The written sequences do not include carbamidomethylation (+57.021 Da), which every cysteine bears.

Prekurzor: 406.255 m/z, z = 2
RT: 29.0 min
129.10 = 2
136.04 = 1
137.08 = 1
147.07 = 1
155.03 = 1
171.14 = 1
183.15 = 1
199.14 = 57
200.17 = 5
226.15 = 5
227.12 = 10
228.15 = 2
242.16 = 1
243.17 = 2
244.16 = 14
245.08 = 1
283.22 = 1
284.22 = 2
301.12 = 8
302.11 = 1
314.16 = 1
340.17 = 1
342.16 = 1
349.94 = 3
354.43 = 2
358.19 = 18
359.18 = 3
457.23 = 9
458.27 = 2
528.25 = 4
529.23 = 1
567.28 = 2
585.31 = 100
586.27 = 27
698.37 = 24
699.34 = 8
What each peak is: y2 (244.16); y3 (358.19); y4 (457.23); y5 (585.31); y6 (698.37); y6^2 (349.94); b2 (227.12); y1-H2O (129.10); y2-H2O (226.15); a2 (199.14); y3 iso1 (359.18); y4 iso1 (458.27); y5 iso1 (586.27); y6 iso1 (699.34)
Best candidate: ILQVNPK, probability 99%
PTMs: none
Molecular formula: C37H66N10O10
Calculated monoisotopic mass: 810.4963 Da
Cleavages seen: 5 of 6
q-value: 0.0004
Observed mass: 810.495 Da
Order taken from the database: P6-K7

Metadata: Taxon: Saccharomyces cerevisiae. The sample: material: chromatin fraction. Digest: trypsin. Instrument: Orbitrap Fusion (fragmentation by HCD). Fragment masses are of low resolution, good to about 0.5 m/z.